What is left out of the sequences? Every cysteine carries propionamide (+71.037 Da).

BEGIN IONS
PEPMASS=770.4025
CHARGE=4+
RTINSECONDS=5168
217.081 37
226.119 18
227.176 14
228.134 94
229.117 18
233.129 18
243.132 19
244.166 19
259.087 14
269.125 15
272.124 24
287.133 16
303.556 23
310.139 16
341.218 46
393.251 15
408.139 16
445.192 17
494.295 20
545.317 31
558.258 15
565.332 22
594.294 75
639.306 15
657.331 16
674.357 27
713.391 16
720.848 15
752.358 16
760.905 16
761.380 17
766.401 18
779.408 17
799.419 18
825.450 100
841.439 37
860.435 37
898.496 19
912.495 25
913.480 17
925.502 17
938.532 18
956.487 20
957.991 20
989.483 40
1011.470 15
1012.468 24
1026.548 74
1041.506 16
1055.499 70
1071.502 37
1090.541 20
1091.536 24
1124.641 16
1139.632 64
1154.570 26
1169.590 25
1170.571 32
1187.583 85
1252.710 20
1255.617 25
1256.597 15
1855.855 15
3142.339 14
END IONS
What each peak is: no assignments
First choice: not identified
Observed mass: 3077.581 Da

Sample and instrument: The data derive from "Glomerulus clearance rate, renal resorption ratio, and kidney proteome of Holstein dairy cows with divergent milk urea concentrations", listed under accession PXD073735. This sample is of Bos taurus origin. Sample details: strain: German Holstein; material: kidney cortex and medulla; medium: total mixed ration, 15% crude protein. Protein cleavage by trypsin. Which instrument? Q Exactive HF.